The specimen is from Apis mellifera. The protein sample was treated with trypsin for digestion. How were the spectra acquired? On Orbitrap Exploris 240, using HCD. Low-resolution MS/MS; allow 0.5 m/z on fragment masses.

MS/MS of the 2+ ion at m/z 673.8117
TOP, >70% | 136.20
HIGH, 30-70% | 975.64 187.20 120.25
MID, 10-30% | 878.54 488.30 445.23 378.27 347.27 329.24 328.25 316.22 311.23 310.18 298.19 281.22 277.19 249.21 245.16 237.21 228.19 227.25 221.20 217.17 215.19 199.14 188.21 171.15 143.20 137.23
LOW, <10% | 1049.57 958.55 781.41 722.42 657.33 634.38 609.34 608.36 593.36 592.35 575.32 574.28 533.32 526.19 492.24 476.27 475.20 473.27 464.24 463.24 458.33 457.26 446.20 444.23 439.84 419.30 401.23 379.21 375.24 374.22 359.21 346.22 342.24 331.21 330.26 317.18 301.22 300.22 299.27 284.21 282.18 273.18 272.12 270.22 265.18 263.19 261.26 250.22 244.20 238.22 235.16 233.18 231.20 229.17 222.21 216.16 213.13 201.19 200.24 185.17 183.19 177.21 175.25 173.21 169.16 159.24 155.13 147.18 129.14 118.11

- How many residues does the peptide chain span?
  11 residues.

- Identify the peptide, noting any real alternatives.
  1. DVTFEFPETYV, 99%

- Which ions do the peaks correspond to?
  136.20: imm. Y, 187.20: a2, 120.25: imm. F, 215.19: b2, 298.19: b3-18, 281.22: y2, 316.22: b3, 445.23: b4-18, 263.19: y2-18, 118.11: y1, 463.24: b4, 608.36: y5, 592.35: b5, 574.28: b5-18

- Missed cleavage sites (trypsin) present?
  Missed sites: 0.

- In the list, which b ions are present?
  b2, b3, b4 and b5.